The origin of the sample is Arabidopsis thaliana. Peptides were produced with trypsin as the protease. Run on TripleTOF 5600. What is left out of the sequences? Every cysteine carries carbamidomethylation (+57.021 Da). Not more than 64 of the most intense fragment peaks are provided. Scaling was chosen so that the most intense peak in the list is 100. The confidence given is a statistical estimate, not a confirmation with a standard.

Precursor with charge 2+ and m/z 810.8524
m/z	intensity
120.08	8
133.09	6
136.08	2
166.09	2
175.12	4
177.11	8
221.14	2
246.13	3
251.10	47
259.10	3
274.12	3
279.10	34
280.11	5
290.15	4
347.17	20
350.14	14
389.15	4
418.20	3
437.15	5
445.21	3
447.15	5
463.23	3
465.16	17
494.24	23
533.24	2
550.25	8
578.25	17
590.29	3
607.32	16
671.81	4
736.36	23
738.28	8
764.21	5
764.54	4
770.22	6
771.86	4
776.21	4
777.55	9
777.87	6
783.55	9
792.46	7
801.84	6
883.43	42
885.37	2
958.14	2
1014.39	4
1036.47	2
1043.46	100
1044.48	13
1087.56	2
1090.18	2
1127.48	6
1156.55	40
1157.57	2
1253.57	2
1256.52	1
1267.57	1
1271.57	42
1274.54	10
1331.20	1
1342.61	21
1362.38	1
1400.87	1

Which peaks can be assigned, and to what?
175.12 y1 +R, 290.15 y2 +D, 347.17 y3 +G, 494.24 y4 +F, 607.32 y5 +L, 736.36 y6 +E, 883.43 y7 +F, 1043.46 y8 +C, 1156.55 y9 +L, 1271.57 y10 +D, 1342.61 y11 +A, 671.81 y11++, 279.10 b2 +DY, 350.14 b3 +A, 465.16 b4 +D, 578.25 b5 +L, 738.28 b6 +C, 1014.39 b8 +FE, 1127.48 b9 +L, 1274.54 b10 +F, 590.29 y5-NH3, 1253.57 y10-H2O, 447.15 b4-H2O, 1256.52 b10-H2O, 251.10 a2, 550.25 a5, 801.84 prec-H2O++, 274.12 internal-LC, 389.15 internal-DLC, 437.15 internal-CFE, 120.08 immonium F, 136.08 immonium Y

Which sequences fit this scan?
DYADLCFELFGDR, very high

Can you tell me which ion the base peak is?
The peak at m/z 1043.46 comes from y8, that is, the last 8 residues (CFELFGDR), charge 1+.

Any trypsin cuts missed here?
No.